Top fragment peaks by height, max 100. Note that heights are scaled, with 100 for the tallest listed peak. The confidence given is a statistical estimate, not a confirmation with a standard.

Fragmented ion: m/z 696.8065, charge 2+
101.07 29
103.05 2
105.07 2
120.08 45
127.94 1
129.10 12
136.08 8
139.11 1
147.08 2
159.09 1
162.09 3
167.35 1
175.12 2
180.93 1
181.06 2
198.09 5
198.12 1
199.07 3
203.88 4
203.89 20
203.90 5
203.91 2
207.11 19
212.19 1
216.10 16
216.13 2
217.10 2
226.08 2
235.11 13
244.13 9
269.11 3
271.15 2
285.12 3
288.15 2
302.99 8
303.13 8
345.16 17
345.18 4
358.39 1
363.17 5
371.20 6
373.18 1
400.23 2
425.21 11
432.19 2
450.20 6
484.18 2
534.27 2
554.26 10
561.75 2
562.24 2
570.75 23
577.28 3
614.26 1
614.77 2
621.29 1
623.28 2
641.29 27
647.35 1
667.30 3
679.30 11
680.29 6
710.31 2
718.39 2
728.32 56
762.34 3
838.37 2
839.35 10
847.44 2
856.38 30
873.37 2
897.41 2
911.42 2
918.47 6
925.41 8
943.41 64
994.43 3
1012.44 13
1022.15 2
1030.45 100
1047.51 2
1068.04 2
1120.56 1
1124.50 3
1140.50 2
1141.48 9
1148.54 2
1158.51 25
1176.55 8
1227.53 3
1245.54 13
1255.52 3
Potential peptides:
1. FSQSSQSSQ(deam)RYS [99%]
Modifications: deamidation on Q9 | Molecular formula: C57H85N17O24 | Error: +2.2 ppm | From protein: Keratin, type II cytoskeletal 3 (KRT3, P12035) | Protein positions: 616-627 | Species: Homo sapiens | Order not shown by the fragments: Y11-S12
Marked peaks: 1030.45 y9, 943.41 y8, 728.32 y6, 120.08 imm(F), 856.38 y7, 101.07 imm(Q), 641.29 y5, 1158.51 y10, 570.75 y10-H2O++, 207.11 a2, 345.16 b3-H2O, 216.10 internal SQ, 1245.54 y11, 235.11 b2, 1012.44 y9-H2O, 425.21 y3, 554.26 y4, 839.35 b8, 1141.48 y10-NH3, 303.13 internal SQS, 925.41 y8-H2O, 136.08 imm(Y), 450.20 b4, 198.09 internal SQ-H2O, 363.17 b3, 285.12 internal SQS-H2O, 1124.50 b10, 1227.53 y11-H2O, 269.11 y2, 838.37 y7-H2O, 623.28 y11++, 432.19 b4-H2O, 217.10 b2-H2O, 614.77 y11-NH3++, 710.31 y6-H2O, 1140.50 y10-H2O, 373.18 internal SQ(deam)R, 614.26 y11-H2O++

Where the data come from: In terms of species, the sample is from Homo sapiens. Sample details: material: saliva; clinical group: healthy. Fragmentation | HCD.